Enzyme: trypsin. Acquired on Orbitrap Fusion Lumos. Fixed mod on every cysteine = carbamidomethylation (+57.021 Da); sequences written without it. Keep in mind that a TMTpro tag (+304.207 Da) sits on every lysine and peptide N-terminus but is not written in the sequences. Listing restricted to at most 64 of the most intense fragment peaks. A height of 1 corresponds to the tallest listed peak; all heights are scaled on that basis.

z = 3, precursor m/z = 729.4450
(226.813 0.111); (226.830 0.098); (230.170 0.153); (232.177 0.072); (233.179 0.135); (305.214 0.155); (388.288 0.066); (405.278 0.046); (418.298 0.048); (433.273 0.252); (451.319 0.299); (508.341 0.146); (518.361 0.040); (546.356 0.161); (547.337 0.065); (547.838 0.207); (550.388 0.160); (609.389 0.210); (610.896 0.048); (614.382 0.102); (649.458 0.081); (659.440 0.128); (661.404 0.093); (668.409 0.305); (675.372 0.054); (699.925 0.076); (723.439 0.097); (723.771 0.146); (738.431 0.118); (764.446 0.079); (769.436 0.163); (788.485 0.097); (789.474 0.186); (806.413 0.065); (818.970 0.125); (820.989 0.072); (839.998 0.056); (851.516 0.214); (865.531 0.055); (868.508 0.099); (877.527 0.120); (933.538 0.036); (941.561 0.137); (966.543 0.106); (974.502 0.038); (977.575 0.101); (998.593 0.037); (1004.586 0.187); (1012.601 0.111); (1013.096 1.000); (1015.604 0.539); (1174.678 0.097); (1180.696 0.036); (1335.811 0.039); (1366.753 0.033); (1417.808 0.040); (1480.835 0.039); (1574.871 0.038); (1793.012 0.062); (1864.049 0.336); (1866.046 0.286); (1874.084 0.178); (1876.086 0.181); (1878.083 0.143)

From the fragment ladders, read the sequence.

The precursor's neutral mass is 2185.313 Da, given m/z 729.4450 and charge 3+.

y series, read from the C-terminus, beginning at water plus a proton (19.018):
y1 451.319: +432.301 = K(+304.21)
y2 508.341: +57.022 = G
y3 609.389: +101.048 = T
y4 738.431: +129.042 = E
y5 851.516: +113.085 = L/I
y6 966.543: +115.027 = D
MH+ minus the last y ion: 1219.78 = residues not identified by this step

b fragments, read from the N-terminus, starting with one proton (1.007):
b1 433.273: +432.266 = Q with the terminal +304.21
b2 546.356: +113.083 = L/I
b3 659.440: +113.084 = L/I
b4 788.485: +129.045 = E
b6 1335.811: +547.326 = perhaps D + K(+304.21) (order unknown)

Between the cleavages of b 788.485 and y 966.543, by the precursor mass: 432.30 = K(+304.21)

The peptide comes out as QIIEKDLETGK, calculated mass 2185.314 Da. These steps cannot tell L from I.

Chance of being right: 0.99
Identified fragments: 451.319 y1, 508.341 y2, 609.389 y3, 738.431 y4, 851.516 y5, 966.543 y6, 699.925 y7(2+), 764.446 y8(2+), 820.989 y9(2+), 877.527 y10(2+), 433.273 b1, 546.356 b2, 659.440 b3, 788.485 b4, 610.896 b5(2+), 1335.811 b6, 668.409 b6(2+), 789.474 b8(2+), 839.998 b9(2+), 868.508 b10(2+), 405.278 a1, 518.361 a2, 723.439 precursor-H2O(3+), 723.771 precursor-NH3(3+), 305.214 intact tag